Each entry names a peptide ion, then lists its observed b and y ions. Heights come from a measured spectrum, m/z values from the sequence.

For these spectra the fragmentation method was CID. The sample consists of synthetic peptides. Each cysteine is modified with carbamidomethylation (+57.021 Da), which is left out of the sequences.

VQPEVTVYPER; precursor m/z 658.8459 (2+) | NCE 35
(228.1343, 137) b2
(304.1616, 1) y2
(325.1870, 1) b3
(382.7005, 1) y6(2+)
(401.2143, 65) y3
(432.2347, 1) y7(2+)
(454.2296, 7) b4
(496.7560, 1) y8(2+)
(545.2824, 984) y9(2+)
(553.2980, 48) b5
(564.2776, 150) y4
(609.3117, 13) y10(2+)
(663.3461, 6) y5
(753.4141, 100) b7
(764.3937, 87) y6
(863.4622, 28) y7
(916.4775, 50) b8
(992.5048, 7) y8
(1013.5302, 1) b9
(1089.5575, 1000) y9
(1142.5729, 5) b10
(1217.6161, 1) y10

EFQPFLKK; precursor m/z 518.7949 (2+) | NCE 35
(147.1128, 13) y1
(275.2078, 72) y2
(277.1183, 57) b2
(316.7101, 10) y5(2+)
(380.7394, 22) y6(2+)
(388.2918, 103) y3
(405.1768, 82) b3
(454.2737, 228) y7(2+)
(535.3602, 31) y4
(632.4130, 1000) y5
(649.2980, 9) b5
(760.4716, 175) y6
(762.3821, 63) b6
(890.4771, 66) b7
(907.5400, 12) y7

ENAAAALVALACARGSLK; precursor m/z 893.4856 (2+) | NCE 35
(260.1969, 3) y2
(315.1299, 15) b3
(347.2289, 6) y3
(386.1670, 36) b4
(404.2504, 39) y4
(457.2041, 48) b5
(488.2738, 9) y9(2+)
(528.2413, 77) b6
(560.3515, 62) y5
(573.3266, 6) y11(2+)
(629.8687, 31) y12(2+)
(631.3886, 89) y6
(641.3253, 102) b7
(665.3872, 89) y13(2+)
(691.8641, 11) b14(2+)
(700.9058, 118) y14(2+)
(720.3748, 11) b15(2+)
(736.4243, 134) y15(2+)
(740.3937, 121) b8
(763.8908, 23) b16(2+)
(771.9429, 50) y16(2+)
(791.4193, 404) y7
(811.4308, 163) b9
(820.4329, 33) b17(2+)
(828.9644, 66) y17(2+)
(862.4564, 594) y8
(924.5149, 76) b10
(975.5404, 488) y9
(995.5520, 51) b11
(1046.5775, 1000) y10
(1145.6460, 658) y11
(1155.5826, 27) b12
(1226.6198, 14) b13
(1258.7300, 342) y12
(1329.7671, 205) y13
(1382.7209, 107) b14
(1400.8042, 123) y14
(1439.7423, 18) b15
(1471.8413, 26) y15
(1526.7744, 64) b16
(1542.8784, 10) y16
(1639.8584, 72) b17
(1656.9214, 2) y17

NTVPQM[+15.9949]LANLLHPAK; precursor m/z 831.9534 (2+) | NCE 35
(315.1663, 122) b3
(315.2027, 122) y3
(412.2191, 3) b4
(432.2585, 14) y8(2+)
(452.2616, 71) y4
(488.8005, 17) y9(2+)
(540.2776, 13) b5
(562.3182, 10) y10(2+)
(565.3456, 24) y5
(626.3475, 8) y11(2+)
(674.8557, 1000) b12(2+)
(674.8739, 1000) y12(2+)
(678.4297, 33) y6
(687.3130, 28) b6
(723.3821, 18) b13(2+)
(724.4081, 117) y13(2+)
(758.9007, 25) b14(2+)
(774.9319, 70) y14(2+)
(792.4727, 74) y7
(863.5098, 60) y8
(871.4342, 21) b8
(976.5938, 91) y9
(985.4772, 20) b9
(1098.5612, 25) b10
(1123.6293, 21) y10
(1211.6453, 42) b11
(1251.6877, 13) y11
(1348.7042, 572) b12
(1348.7406, 572) y12
(1445.7570, 3) b13
(1447.8090, 8) y13
(1516.7941, 15) b14

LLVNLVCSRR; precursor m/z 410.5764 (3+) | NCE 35
(166.1137, 2) y2(2+)
(175.1190, 11) y1
(209.6297, 5) y3(2+)
(227.1754, 928) b2
(289.6450, 43) y4(2+)
(326.2438, 86) b3
(395.7213, 188) y6(2+)
(418.2521, 4) y3
(440.2867, 16) b4
(528.3051, 6) b9(2+)
(553.3708, 28) b5
(558.8190, 1000) y9(2+)
(578.2827, 10) y4
(652.4392, 6) b6
(677.3511, 1) y5
(812.4698, 1) b7
(899.5019, 1) b8
(1003.5466, 1) y8

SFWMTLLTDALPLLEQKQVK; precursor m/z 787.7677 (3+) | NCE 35
(235.1077, 34) b2
(246.1812, 21) y2
(374.2398, 60) y3
(380.2216, 70) y6(2+)
(421.1870, 221) b3
(493.3057, 65) y8(2+)
(502.3347, 120) y4
(552.2275, 102) b4
(598.3741, 173) y10(2+)
(630.3933, 143) y5
(633.8926, 150) y11(2+)
(653.2752, 243) b5
(691.4061, 336) y12(2+)
(741.9299, 479) y13(2+)
(759.4359, 640) y6
(766.3593, 484) b6
(798.4720, 561) y14(2+)
(855.0140, 247) y15(2+)
(872.5200, 49) y7
(879.4433, 200) b7
(905.5378, 971) y16(2+)
(971.0581, 323) y17(2+)
(980.4910, 120) b8
(985.6041, 61) y8
(994.5317, 103) b17(2+)
(1064.0978, 1000) y18(2+)
(1082.6569, 119) y9
(1095.5179, 28) b9
(1137.6320, 26) y19(2+)
(1166.5551, 20) b10
(1195.7408, 20) y10
(1266.7780, 11) y11
(1376.6919, 17) b12
(1381.8049, 4) y12
(1489.7760, 13) b13
(1988.0562, 3) b17

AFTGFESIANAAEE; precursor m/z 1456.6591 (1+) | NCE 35
(419.1772, 1) y4
(524.2504, 28) b5
(533.2202, 9) y5
(604.2573, 30) y6
(653.2930, 87) b6
(717.3414, 38) y7
(740.3250, 39) b7
(804.3734, 89) y8
(853.4091, 132) b8
(924.4462, 155) b9
(933.4160, 52) y9
(1038.4891, 176) b10
(1080.4844, 20) y10
(1109.5262, 1000) b11
(1137.5059, 43) y11
(1180.5634, 534) b12
(1238.5536, 133) y12
(1309.6060, 664) b13
(1385.6219, 19) y13

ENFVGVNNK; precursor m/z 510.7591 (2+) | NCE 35
(147.1128, 3) y1
(244.0928, 48) b2
(261.1557, 31) y2
(266.1479, 1) y5(2+)
(315.6821, 3) y6(2+)
(375.1987, 409) y3
(389.2163, 50) y7(2+)
(391.1612, 70) b3
(446.2378, 13) y8(2+)
(474.2671, 86) y4
(490.2296, 87) b4
(531.2885, 1000) y5
(547.2511, 8) b5
(630.3569, 271) y6
(646.3195, 38) b6
(760.3624, 8) b7
(777.4254, 106) y7
(874.4053, 4) b8
(891.4683, 3) y8